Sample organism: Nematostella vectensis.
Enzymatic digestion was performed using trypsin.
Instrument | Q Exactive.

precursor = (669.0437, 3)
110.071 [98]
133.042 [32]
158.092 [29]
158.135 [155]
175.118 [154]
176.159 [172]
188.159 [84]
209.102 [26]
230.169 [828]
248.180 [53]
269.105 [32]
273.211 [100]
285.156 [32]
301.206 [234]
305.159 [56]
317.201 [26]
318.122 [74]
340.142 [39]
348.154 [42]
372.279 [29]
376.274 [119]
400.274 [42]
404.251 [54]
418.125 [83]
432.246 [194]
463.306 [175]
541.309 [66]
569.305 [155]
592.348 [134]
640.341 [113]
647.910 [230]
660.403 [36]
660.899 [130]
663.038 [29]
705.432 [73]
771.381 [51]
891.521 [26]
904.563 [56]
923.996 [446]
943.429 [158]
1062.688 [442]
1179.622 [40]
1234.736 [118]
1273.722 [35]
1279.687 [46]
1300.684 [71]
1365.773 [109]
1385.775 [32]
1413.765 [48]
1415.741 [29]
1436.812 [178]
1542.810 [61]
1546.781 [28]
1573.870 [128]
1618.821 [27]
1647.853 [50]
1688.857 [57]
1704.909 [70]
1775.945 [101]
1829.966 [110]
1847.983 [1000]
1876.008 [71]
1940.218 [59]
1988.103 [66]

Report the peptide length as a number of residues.
Residues: 12.

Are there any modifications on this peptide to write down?
Yes. On the peptide: a TMT 6/10/11-plex tag on the N-terminus, a TMT 6/10/11-plex tag on K8 and a TMT 6/10/11-plex tag on K12.

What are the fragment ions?
376.274 -> y1 | 463.306 -> y2 | 592.348 -> y3 | 705.432 -> y4 | 1062.688 -> y5 | 1234.736 -> y7 | 1365.773 -> y8 | 1436.812 -> y9 | 1573.870 -> y10 | 1704.909 -> y11 | 301.206 -> b1 | 432.246 -> b2 | 569.305 -> b3 | 285.156 -> b3^2 | 640.341 -> b4 | 771.381 -> b5 | 943.429 -> b7 | 1300.684 -> b8 | 1413.765 -> b9 | 1542.810 -> b10 | 273.211 -> a1 | 404.251 -> a2 | 541.309 -> a3 | 1385.775 -> a9 | 663.038 -> prec-H2O^3 | 340.142 -> int(MHA) | 110.071 -> imm. H | 230.169 -> cleaved tag

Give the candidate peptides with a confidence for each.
{"(+229.16)-AMHAMGDK(+229.16)IESK(+229.16)": "near certain"}

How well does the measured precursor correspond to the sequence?
The computed m/z is 669.0441; the error is therefore -0.6 ppm.

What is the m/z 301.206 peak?
m/z 301.206 = b1; the first residue (A), charge 1+.

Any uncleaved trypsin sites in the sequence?
Yes: after K8 (1 in all).

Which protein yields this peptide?
Propionyl-CoA carboxylase alpha chain, mitochondrial (NEMVEDRAFT_v1g171935, A7SLP5), residues 156 to 167.